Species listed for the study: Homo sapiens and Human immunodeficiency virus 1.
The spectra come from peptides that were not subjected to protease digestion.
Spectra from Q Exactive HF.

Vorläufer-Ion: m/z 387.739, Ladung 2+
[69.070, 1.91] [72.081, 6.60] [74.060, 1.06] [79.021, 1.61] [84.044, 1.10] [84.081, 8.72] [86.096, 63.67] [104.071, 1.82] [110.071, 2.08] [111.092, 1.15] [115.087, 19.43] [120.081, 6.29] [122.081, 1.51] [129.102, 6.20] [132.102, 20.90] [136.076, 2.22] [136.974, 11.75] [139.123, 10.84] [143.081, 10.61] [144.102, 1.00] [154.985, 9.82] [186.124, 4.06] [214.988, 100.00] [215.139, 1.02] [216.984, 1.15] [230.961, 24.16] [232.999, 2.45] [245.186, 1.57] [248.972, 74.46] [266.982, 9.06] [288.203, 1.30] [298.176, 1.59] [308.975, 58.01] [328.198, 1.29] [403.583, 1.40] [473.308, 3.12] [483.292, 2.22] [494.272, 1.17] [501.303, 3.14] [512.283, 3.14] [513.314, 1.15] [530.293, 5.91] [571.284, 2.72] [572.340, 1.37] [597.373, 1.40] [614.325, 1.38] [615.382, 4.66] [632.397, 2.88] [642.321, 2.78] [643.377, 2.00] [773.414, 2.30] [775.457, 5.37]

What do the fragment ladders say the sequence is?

The precursor m/z of 387.739 at charge 2+ translates to a neutral mass of 773.463 Da.

y series | from C-terminus | start H2O + H+ (19.018):
y1 132.102: +113.084 = L/I
y2 245.186: +113.084 = L/I
y 632.397: +387.211 = an open gap
What is left from the last y ion to MH+: 142.07 = tentatively A + A

Here is the b series, read from the N-terminus and starting from a proton (1.007):
b2 143.081: +142.074 = tentatively A + A
b4 328.198: +185.117 = a gap that may be G + K (this step gives no order)
b6 530.293: +202.095 = a gap that may be A + M, or C + V, or T + T (this step gives no order)
b7 643.377: +113.084 = L/I
MH+ minus water minus the last b ion: 113.08 = L/I

Together the steps give {142.074}{185.117}{202.095}LL, with each open stretch written as its mass. Each L may be isoleucine.

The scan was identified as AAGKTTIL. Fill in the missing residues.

The gap of 142.074 is AA, calculated 142.074.
The gap of 185.117 is GK, calculated 185.116.
The gap of 202.095 is TT, calculated 202.095.
Total: 773.465 Da calculated, 773.463 Da from the precursor.

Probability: 95%
What each peak is: 132.102 is y1; 245.186 is y2; 632.397 is y6; 143.081 is b2; 328.198 is b4; 530.293 is b6; 643.377 is b7; 512.283 is b6-H2O; 115.087 is a2; 615.382 is a7; 74.060 is imm. T; 84.081 is imm. K-NH3; 86.096 is imm. L/I